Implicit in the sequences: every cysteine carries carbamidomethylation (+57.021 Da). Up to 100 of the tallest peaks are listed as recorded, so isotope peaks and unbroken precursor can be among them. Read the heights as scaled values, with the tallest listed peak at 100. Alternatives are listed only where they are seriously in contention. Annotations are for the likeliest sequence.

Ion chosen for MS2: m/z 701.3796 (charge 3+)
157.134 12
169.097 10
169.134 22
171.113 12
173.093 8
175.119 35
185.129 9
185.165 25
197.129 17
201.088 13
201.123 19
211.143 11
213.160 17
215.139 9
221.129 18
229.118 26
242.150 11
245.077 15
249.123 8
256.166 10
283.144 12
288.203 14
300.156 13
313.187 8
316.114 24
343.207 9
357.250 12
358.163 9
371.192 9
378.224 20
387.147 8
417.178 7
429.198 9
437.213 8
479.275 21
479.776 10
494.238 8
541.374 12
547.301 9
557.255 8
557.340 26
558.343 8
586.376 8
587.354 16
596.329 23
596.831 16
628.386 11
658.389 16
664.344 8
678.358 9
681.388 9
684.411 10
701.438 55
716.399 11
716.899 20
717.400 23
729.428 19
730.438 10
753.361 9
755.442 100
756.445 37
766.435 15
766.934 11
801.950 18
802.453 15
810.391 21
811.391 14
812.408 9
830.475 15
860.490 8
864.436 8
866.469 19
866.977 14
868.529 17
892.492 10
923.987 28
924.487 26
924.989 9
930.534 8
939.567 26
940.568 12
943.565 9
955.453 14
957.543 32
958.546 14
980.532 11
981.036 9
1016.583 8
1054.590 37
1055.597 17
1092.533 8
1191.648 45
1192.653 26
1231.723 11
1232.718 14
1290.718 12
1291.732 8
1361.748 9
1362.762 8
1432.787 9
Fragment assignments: 175.119 is y1+, 288.203 is y2+, 587.354 is y5+, 658.389 is y6+, 755.442 is y7+, 378.224 is y7++, 868.529 is y8+, 939.567 is y9+, 1054.590 is y10+, 1191.648 is y11+, 596.329 is y11++, 1290.718 is y12+, 1361.748 is y13+, 681.388 is y13++, 1432.787 is y14+, 716.899 is y14++, 766.435 is y15++, 801.950 is y16++, 866.469 is y17++, 923.987 is y18++, 980.532 is y19++, 256.166 is b3+, 371.192 is b4+, 812.408 is b9+, 242.150 is int AVA, 300.156 is int ALD, 313.187 is int AVAA, 316.114 is int DEA, 358.163 is int LDE, 429.198 is int ALDE, 437.213 is int HDAL, 596.831 is y11++ isotope, 717.400 is y14++ isotope, 756.445 is y7+ isotope, 766.934 is y15++ isotope, 802.453 is y16++ isotope, 866.977 is y17++ isotope, 924.487 is y18++ isotope, 924.989 is y18++ 2nd isotope, 940.568 is y9+ isotope, 981.036 is y19++ isotope, 1055.597 is y10+ isotope, 1192.653 is y11+ isotope, 1291.732 is y12+ isotope, 1362.762 is y13+ isotope
Best match: AALDEAVAAVHDALPAGLELR (prob. 0.99)
PTMs: none; Elemental formula: C92H152N26O30; Theoretical neutral mass: 2101.1168 Da; Backbone bonds with an ion: 17 of 20; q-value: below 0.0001; Protein: UspA domain-containing protein (FRAAL6772, Q0RAZ3); Position in protein: 190-210; Taxon: Frankia alni; Neutral mass: 2101.117 Da

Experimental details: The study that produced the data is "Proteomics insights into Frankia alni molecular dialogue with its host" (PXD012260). Sample: Frankia alni ACN14a. Sample conditions: strain: ACN14a. Digestion of the proteins employed trypsin. Instrument = Q Exactive.